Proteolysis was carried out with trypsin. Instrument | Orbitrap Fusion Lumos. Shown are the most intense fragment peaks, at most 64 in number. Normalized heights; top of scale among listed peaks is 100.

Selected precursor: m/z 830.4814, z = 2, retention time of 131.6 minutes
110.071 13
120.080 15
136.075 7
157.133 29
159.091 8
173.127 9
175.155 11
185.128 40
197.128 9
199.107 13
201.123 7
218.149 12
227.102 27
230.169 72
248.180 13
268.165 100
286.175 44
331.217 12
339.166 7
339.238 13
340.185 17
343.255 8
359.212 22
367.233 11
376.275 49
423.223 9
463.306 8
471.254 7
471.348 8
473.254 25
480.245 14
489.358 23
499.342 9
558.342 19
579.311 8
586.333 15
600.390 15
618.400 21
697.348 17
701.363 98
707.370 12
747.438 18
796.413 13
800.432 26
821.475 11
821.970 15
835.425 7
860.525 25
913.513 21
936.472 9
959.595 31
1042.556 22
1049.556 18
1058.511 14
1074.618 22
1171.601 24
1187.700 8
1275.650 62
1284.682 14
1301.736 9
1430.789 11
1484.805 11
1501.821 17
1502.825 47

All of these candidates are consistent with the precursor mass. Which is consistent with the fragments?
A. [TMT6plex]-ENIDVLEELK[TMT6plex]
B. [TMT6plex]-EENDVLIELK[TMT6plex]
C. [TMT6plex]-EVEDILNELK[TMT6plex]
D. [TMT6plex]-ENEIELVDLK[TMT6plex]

A, i.e. [TMT6plex]-ENIDVLEELK[TMT6plex]. Tally of matched b and y ions: 18 for A, 8 for B, 8 for C and 8 for D.

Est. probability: 99%
Ion assignments:
376.275 → y1
489.358 → y2
618.400 → y3
747.438 → y4
860.525 → y5
959.595 → y6
1074.618 → y7
1187.700 → y8
1301.736 → y9
359.212 → b1
473.254 → b2
586.333 → b3
701.363 → b4
800.432 → b5
913.513 → b6
1042.556 → b7
1171.601 → b8
1284.682 → b9
471.348 → y2-H2O
600.390 → y3-H2O
331.217 → a1
558.342 → a3
821.475 → precursor-H2O++
821.970 → precursor-NH3++
230.169 → intact tag